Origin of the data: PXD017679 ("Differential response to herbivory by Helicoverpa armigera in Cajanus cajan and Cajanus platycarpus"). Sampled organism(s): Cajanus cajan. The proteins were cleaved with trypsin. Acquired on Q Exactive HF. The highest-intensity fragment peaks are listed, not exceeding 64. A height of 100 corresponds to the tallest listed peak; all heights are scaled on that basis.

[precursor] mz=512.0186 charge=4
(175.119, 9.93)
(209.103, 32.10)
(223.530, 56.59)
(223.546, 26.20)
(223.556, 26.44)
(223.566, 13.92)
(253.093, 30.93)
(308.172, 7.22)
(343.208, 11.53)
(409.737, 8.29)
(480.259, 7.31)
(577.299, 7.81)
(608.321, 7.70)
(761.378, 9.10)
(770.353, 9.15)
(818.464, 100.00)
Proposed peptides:
1. AHVTAASESSTGKPIQHPAR [90%]
Mods: none
Chemical formula: C86H141N29O29
Monoisotopic mass: 2044.0450 Da
Error: +0.1 ppm
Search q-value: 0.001
Protein's organism: Cajanus cajan
Neutral mass: 2044.045 Da
Specificity: one end was not made by the enzyme
Order not shown by the fragments: A1-H2, T4-A5, A6-K13, P14-I15, Q16-H17, P18-A19
What each peak is: 175.12 is y1, 209.10 is b2, 308.17 is b3, 343.21 is y3, 409.74 is y7(2+), 480.26 is b5, 608.32 is y5, 818.46 is y7